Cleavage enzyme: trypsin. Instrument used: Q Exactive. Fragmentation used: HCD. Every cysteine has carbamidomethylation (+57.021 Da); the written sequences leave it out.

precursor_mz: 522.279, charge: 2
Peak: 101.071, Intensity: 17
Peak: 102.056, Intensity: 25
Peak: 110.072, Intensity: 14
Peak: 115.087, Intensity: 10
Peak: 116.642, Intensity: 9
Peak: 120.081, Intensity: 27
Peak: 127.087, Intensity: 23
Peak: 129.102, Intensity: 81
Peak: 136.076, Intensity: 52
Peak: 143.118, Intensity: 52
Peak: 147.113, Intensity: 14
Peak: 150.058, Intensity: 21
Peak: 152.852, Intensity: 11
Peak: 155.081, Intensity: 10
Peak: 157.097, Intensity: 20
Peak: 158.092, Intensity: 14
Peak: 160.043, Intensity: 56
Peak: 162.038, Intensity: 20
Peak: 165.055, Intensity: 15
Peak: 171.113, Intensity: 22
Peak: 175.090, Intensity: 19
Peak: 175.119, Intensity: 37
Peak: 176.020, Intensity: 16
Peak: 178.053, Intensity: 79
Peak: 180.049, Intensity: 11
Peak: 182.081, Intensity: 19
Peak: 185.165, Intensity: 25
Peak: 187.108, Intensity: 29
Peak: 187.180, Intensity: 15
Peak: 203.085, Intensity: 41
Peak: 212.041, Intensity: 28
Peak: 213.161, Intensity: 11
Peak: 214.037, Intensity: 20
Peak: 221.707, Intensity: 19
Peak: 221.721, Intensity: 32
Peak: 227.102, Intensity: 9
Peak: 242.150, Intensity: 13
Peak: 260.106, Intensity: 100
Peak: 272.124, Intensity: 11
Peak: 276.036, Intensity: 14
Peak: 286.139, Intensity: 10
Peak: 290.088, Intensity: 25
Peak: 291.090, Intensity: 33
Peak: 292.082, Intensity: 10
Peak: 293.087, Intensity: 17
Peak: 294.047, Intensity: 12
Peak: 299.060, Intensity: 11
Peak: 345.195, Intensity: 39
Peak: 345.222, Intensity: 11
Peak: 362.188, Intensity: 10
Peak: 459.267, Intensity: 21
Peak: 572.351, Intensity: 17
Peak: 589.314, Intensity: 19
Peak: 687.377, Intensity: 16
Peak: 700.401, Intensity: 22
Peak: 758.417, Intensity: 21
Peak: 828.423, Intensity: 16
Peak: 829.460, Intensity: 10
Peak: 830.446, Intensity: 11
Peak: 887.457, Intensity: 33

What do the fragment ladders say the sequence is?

Precursor m/z 522.279, charge 2+, neutral mass 1042.543 Da.

y ladder, starting at 19.018 for water plus a proton, read from the C-terminus:
y1 175.119: +156.101 = R
y3 345.222: +170.103 = perhaps A + V, or G + L/I (order unknown)
y4 459.267: +114.045 = N
y5 572.351: +113.084 = L/I
y6 687.377: +115.026 = D
y7 758.417: +71.040 = A
y8 887.457: +129.040 = E
The whole peptide (MH+) lies 156.09 above the last y ion, matching perhaps R, or G + V (order unknown)

b fragments, read from the N-terminus, starting with one proton (1.007):
b? 157.097: +156.090 = perhaps R, or G + V (order unknown)
b? 286.139: +129.042 = E

Together the steps give [156.090]EADLN[170.103]R, with each open stretch written as its mass. Leu and Ile weigh the same, so both are written L.

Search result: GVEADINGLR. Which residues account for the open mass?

156.090 Da is GV, whose residues add up to 156.090.
170.103 Da is GL, whose residues add up to 170.106.
Calculated mass 1042.541 Da; observed 1042.543 Da.

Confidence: firm
Fragment annotation:
ion	m/z
y1	175.119
y3	345.222
y4	459.267
y5	572.351
y6	687.377
y7	758.417
y8	887.457
b2	157.097
b3	286.139
y1-NH3	158.092
a2	129.102
E immonium	102.056